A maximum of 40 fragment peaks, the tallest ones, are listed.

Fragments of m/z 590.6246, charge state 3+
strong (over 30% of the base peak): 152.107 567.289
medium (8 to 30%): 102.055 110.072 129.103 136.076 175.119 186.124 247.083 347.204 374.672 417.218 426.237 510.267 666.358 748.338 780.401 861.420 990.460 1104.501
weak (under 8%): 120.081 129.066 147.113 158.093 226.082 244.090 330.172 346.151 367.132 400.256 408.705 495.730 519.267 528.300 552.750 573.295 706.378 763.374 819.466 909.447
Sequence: AGGK(cr)HNDLENVGYTAR [99%]
Elemental formula: C75H116N24O26; Theoretical neutral mass: 1768.8493 Da; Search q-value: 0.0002; Source protein: Alanine--tRNA ligase (alaS, Q8X3W8); Residues: 71-86; Precursor neutral mass: 1768.852 Da
Peak assignments:
ion	m/z
E immonium	102.06
H immonium	110.07
b2	129.07
Y immonium	136.08
a3	158.09
y1	175.12
EN-H2O internal	226.08
EN internal	244.09
y3-NH3	330.17
y3	347.20
b7(2+)	374.67
b9(2+)	495.73
y4	510.27
b5	519.27
b10(2+)	552.75
y5	567.29
y6	666.36
b7	748.34
y7-NH3	763.37
y7	780.40
b8	861.42
y8	909.45
b9	990.46
b10	1104.50

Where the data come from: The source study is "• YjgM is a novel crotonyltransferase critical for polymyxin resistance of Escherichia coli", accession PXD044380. The sample is from Escherichia coli. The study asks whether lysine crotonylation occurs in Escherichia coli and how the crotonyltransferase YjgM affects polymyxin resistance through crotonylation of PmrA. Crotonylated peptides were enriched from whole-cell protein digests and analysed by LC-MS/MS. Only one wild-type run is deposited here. Whole-cell protein digested with trypsin; crotonyl-lysine peptides enriched with anti-crotonyl resin; nanoLC on a 15 cm C18 column with a 40 min gradient; NSI Q Exactive Plus MS/MS. The sample: material: whole-cell protein; genotype: wild type; extract: crotonyl-lysine peptide enrichment. Protease used: trypsin. Fragmentation used: HCD.